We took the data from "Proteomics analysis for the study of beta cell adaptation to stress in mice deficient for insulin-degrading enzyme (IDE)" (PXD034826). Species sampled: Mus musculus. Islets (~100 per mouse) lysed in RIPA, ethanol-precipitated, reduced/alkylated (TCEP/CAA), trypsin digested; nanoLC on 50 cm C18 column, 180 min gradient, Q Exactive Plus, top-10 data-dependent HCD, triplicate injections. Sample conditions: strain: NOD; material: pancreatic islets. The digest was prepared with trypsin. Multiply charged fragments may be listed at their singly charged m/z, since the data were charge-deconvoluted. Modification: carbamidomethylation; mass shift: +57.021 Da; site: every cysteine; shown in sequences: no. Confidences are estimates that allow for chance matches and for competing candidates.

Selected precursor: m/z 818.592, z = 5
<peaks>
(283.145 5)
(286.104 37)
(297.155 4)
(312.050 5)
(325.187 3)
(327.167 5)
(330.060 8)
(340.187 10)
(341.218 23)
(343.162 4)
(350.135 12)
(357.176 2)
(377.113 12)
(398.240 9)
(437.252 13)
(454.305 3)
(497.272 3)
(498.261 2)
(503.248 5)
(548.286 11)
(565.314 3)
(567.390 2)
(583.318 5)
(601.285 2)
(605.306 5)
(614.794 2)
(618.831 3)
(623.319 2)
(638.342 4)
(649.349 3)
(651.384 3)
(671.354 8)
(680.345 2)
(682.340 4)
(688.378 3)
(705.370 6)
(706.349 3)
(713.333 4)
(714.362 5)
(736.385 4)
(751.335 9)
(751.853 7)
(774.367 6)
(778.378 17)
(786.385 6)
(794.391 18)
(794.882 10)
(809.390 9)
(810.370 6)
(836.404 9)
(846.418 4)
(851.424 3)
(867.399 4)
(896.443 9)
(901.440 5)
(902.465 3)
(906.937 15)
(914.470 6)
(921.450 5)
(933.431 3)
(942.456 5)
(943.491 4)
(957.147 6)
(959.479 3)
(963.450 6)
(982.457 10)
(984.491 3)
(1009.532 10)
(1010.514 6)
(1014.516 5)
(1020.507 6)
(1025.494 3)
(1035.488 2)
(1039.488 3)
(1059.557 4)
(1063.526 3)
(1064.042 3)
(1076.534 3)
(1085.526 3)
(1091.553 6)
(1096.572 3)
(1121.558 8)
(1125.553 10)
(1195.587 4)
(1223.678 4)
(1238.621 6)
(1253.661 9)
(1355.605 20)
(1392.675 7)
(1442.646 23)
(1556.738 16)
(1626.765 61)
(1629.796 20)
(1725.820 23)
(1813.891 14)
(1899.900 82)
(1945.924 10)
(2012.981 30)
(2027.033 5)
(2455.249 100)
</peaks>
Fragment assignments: y4 = 437.252 | y5 +Q = 565.314 | y6 +D = 680.345 | y12 = 1355.605 | y13 +S = 1442.646 | y14²⁺ +L = 778.378 | y15 +A = 1626.765 | y16 +V = 1725.820 | y17²⁺ +S = 906.937 | y18 +S = 1899.900 | y19 +L = 2012.981 | y20²⁺ +L = 1063.526 | y27³⁺ = 963.450 | b3 +DCT = 377.113 | b10²⁺ = 601.285 | b13²⁺ +DGQ = 751.335 | b17²⁺ = 982.457 | y5-NH3 = 548.286 | int QPA = 297.155 | int PIE = 340.187 | int SFD = 350.135 | int PIEY = 503.248 | int PKPDGQ = 623.319
Leading candidate: DCTPIEYPKPDGQISFDLLSSVALSGTNHEHDQPAHL - strong
Mods: only the fixed ones; Chemical formula: C178H270N48O61S; Calculated mass: 4087.9222 Da; Intensity explained: 39%; Bond coverage: 15 of 36; Cleavage: one end was not made by the enzyme